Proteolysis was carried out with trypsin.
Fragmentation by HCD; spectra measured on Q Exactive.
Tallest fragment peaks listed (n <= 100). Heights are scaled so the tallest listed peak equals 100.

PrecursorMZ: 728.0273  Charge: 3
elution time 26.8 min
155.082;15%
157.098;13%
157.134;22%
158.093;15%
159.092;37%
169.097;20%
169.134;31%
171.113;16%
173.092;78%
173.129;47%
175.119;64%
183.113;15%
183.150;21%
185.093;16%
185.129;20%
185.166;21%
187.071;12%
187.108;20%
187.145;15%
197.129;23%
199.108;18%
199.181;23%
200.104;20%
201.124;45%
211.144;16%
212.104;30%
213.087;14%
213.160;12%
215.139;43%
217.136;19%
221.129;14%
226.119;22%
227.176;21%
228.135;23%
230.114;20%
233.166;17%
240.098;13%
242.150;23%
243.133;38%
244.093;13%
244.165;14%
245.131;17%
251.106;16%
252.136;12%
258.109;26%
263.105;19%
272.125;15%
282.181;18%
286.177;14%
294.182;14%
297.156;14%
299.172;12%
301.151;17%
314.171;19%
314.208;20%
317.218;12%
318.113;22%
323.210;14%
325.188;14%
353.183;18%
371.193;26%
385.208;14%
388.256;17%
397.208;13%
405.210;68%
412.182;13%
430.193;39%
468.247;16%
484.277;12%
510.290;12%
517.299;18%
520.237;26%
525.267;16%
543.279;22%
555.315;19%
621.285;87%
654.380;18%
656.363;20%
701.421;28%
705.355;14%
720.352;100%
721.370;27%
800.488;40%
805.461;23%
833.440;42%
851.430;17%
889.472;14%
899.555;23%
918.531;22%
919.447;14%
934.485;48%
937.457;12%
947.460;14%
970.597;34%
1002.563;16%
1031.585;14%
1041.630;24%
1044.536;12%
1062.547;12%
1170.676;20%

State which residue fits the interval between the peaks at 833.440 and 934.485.
It works out to 101.045, which fits threonine (T) (residue mass 101.048).

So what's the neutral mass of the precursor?
The m/z less the proton mass (1.00728), all multiplied by 3, is 2181.060 Da.

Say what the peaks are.
175.119 y1 +R
405.210 y3 +TE
520.237 y4 +D
621.285 y5 +T
720.352 y6 +V
833.440 y7 +L
934.485 y8 +T
1062.547 y9 +Q
173.092 b2 +TA
301.151 b3 +Q
430.193 b4 +E
543.279 b5 +I
656.363 b6 +L
158.093 y1-NH3
1044.536 y9-H2O
155.082 b2-H2O
412.182 b4-H2O
525.267 b5-H2O
314.208 int(TLV)
318.113 int(MAD)
353.183 int(QEI-H2O)
371.193 int(QEI)
484.277 int(QEIL)

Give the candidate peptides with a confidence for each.
#1 TAQEILMADFQTLVTDTER: almost certain, 99%

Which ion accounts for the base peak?
You are looking at y6 at m/z 720.352, which corresponds to the last 6 residues (VTDTER), charge 1+.

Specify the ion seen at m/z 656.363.
m/z: 656.363 | Ion: b6 | Description: the first 6 residues (TAQEIL), charge 1+

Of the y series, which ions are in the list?
y1, y3, y4, y5, y6, y7, y8 and y9.

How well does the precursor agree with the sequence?
-1.0 ppm, based on a calculated m/z of 728.0281.